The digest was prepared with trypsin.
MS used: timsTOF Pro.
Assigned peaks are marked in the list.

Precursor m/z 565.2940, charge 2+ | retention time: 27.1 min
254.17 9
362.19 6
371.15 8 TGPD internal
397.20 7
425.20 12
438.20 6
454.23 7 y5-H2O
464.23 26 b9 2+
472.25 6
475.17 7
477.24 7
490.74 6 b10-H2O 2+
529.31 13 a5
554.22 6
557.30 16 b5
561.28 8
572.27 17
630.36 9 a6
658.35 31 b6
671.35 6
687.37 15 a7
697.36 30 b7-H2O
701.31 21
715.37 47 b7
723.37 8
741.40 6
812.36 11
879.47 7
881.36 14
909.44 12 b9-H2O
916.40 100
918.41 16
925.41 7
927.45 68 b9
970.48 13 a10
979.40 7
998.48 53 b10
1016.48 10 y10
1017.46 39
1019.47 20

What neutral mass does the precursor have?
1128.573 Da, the result of (m/z minus 1.00728) times 2.

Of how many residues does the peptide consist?
Peptide length = 11 residues.

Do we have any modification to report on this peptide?
The answer is no.

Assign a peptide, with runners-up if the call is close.
IRTGETGPDAL (confidence 0.99)

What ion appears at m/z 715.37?
For m/z 715.37, the assignment is b7: the first 7 residues (IRTGETG), charge 1+.

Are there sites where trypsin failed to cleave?
The missed-cleavage count is 1, with no cut after R2.

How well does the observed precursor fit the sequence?
The m/z should be 565.2960 in theory, so the error is -3.6 ppm.